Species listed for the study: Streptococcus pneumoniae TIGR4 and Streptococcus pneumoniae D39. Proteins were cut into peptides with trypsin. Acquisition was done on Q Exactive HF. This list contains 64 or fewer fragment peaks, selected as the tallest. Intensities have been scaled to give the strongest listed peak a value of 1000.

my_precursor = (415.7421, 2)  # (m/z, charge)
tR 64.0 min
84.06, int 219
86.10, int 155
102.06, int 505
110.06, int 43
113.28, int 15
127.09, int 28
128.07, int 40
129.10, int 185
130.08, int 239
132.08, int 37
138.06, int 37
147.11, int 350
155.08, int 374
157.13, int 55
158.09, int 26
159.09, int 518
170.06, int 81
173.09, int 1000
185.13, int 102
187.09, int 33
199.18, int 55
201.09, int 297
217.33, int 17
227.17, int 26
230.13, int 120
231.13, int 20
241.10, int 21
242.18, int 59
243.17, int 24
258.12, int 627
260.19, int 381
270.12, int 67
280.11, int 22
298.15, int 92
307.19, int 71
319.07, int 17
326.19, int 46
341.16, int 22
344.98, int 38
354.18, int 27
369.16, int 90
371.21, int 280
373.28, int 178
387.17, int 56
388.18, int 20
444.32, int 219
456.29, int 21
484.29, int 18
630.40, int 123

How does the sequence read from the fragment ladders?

A precursor at m/z 415.7421 with charge 2+ means a neutral mass of 829.470 Da.

y series, read from the C-terminus, beginning at water plus a proton (19.018):
y1 147.11: +128.09 = K
y2 260.19: +113.08 = L/I
y3 373.28: +113.09 = L/I
y4 444.32: +71.04 = A
y5 630.40: +186.08 = W
Last y ion to MH+: 200.08 = a gap (could be A + E, in either order)

b series read N-terminus first; origin at a proton (1.007):
b2 201.09: +200.08 = a gap (could be A + E, in either order)
b3 387.17: +186.08 = W

These steps get as far as [gap 200.08]WALLK, leaving the gaps open. Each L may be isoleucine.

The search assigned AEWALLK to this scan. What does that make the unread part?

200.08: AE, 200.080 by calculation
Whole peptide: calculated 829.470 Da, measured 829.470.

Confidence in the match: very strong, 99%
Identified fragments: y1 147.11 | y2 260.19 | y3 373.28 | y4 444.32 | y5 630.40 | b2 201.09 | b3 387.17 | y1-H2O 129.10 | y2-H2O 242.18 | y2-NH3 243.17 | y5-NH3++ 307.19 | b3-H2O 369.16 | a2 173.09 | internal AL-CO 157.13 | internal AL 185.13 | internal LL-CO 199.18 | internal LL 227.17 | internal WA-CO 230.13 | internal WA 258.12 | internal WAL 371.21 | internal WALL 484.29 | imm L/I 86.10 | imm E 102.06 | imm W 159.09